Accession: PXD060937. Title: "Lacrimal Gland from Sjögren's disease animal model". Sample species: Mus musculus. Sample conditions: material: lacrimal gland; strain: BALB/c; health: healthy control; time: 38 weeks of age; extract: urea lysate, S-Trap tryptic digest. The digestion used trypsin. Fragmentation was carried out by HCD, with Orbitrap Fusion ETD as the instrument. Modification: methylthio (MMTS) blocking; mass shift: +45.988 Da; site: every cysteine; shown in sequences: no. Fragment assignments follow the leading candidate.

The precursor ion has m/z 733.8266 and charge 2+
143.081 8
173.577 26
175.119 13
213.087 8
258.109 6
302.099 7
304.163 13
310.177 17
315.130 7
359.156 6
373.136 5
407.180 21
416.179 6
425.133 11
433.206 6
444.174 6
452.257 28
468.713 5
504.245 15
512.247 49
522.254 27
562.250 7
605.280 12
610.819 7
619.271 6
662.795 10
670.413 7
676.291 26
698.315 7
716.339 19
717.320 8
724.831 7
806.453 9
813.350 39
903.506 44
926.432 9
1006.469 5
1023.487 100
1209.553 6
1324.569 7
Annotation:
175.119 y1 +R
304.163 y2 +E
433.206 y3 +E
562.250 y4 +E
676.291 y5 +N
813.350 y6 +H
407.180 y6²⁺
926.432 y7 +L
1023.487 y8 +P
512.247 y8²⁺
1209.553 y10 +GE
605.280 y10²⁺
1324.569 y11 +D
662.795 y11²⁺
698.315 y12²⁺ +A
143.081 b2 +AA
258.109 b3 +D
315.130 b4 +G
444.174 b5 +E
416.179 y3-NH3
1006.469 y8-NH3
724.831 precursor-H2O²⁺
302.099 internal-DGE
373.136 internal-NEE
Candidates, best first:
1. AADGEPLHNEEER (confidence 99%)
Modified residues: none
Precursor error: -3.2 ppm
Intensity explained: 61%
Bonds covered: 12 of 12
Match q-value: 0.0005
Protein: DDRGK domain-containing protein 1 (Ddrgk1, Q80WW9)
Taxon: Mus musculus